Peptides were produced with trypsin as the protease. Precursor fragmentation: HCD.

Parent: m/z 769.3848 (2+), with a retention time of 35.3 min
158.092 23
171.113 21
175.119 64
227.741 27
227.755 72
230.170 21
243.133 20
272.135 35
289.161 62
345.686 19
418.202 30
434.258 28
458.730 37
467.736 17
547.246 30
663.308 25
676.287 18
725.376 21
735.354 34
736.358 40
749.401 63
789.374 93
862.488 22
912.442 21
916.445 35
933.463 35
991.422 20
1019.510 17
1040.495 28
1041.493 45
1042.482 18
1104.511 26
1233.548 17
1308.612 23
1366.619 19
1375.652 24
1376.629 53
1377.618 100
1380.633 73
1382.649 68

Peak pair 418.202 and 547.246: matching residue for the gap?
The distance between the peaks is 129.044, which fits the residue mass of glutamate (E), 129.043.

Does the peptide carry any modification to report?
Modified: yes (a TMTpro tag on the N-terminus).

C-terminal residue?
R, arginine.

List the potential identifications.
[TMTpro]-ELSDLEEENR
Assignment confidence: 99%

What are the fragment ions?
y6	789.374
y1	175.119
b4	749.401
y2	289.161
y2-NH3	272.135
y4	547.246
y3	418.202
b1	434.258
y9	1104.511
y1-NH3	158.092
b5	862.488
y8	991.422
y5	676.287

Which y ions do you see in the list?
y1, y2, y3, y4, y5, y6, y8 and y9.

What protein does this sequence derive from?
Cytospin-B (SPECC1, Q5M775), residues 239 to 248.